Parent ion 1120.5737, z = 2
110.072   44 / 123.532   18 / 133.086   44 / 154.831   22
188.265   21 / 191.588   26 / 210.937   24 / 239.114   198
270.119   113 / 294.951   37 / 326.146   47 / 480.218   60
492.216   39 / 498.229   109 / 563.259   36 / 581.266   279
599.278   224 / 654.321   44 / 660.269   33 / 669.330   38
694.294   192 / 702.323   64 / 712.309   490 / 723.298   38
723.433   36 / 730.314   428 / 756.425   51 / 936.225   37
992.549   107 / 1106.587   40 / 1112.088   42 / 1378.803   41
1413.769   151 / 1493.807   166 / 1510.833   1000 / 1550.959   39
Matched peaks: 270.119 y(2) | 669.330 y(6) | 992.549 y(9) | 1106.587 y(10) | 1413.769 y(13) | 1510.833 y(14) | 239.114 b(2) | 326.146 b(3) | 498.229 b(5) | 599.278 b(6) | 730.314 b(7) | 1493.807 y(14)-NH3 | 480.218 b(5)-H2O | 581.266 b(6)-H2O | 712.309 b(7)-H2O | 702.323 a(7) | 110.072 imm. H
Top hit: THSTATMPPPINPILASLQHN, probability 0.99
Mods: none
Elemental formula: C98H158N28O30S
Calculated mass: 2239.1419 Da
Bond coverage: 10 of 20
Species: Homo sapiens
Residues the ladder does not order: T1-H2, T4-A5, P9-I11, P13-L15, A16-Q19, H20-N21

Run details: Taxonomy: Homo sapiens. Fragmented using HCD.